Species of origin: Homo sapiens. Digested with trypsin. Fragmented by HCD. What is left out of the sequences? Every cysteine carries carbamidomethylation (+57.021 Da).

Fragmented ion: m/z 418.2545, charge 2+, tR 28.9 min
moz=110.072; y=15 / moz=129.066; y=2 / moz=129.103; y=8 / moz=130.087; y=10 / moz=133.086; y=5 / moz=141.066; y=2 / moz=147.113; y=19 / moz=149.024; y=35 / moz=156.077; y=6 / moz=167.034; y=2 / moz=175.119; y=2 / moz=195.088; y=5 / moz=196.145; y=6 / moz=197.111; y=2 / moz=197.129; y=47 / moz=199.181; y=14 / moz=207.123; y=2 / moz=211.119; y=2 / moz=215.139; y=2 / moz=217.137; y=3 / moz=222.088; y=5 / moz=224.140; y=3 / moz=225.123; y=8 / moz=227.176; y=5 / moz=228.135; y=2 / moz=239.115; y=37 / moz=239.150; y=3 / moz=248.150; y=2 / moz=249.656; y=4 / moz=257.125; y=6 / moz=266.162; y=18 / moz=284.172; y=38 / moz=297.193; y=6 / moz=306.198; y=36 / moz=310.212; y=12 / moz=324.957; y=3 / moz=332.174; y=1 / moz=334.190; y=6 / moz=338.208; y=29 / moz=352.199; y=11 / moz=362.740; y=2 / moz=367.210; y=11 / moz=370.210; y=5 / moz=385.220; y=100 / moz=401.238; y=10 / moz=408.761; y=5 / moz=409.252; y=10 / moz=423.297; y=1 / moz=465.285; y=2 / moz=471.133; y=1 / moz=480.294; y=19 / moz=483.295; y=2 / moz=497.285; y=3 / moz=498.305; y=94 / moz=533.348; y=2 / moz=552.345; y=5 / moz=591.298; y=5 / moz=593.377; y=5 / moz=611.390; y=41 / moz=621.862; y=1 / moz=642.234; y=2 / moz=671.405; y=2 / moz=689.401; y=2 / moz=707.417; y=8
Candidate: [-17.0265]-QLLLTHK (98%)
Modifications: cyclisation to pyroglutamate on the N-terminus; Formula: C39H66N10O10; Theoretical neutral mass: 834.4963 Da; Cleavages seen: 6 of 6
Peak annotations: 385.220 y3; 498.305 y4; 197.129 a2; 611.390 y5; 284.172 y2; 239.115 internal TH; 306.198 y5^2; 338.208 b3; 147.113 y1; 480.294 y4-H2O; 266.162 y2-H2O; 110.072 immonium H; 199.181 internal LL-CO; 310.212 a3; 352.199 internal LTH; 367.210 y3-H2O; 409.252 parent-H2O^2; 130.087 y1-NH3; 225.123 b2; 129.103 y1-H2O; 297.193 y5-H2O^2; 334.190 internal LTH-H2O; 227.176 internal LL; 593.377 y5-H2O; 552.345 b5; 249.656 y4^2; 211.119 internal TH-CO; 215.139 internal LT; 689.401 b6; 362.740 y6^2; 465.285 internal LLTH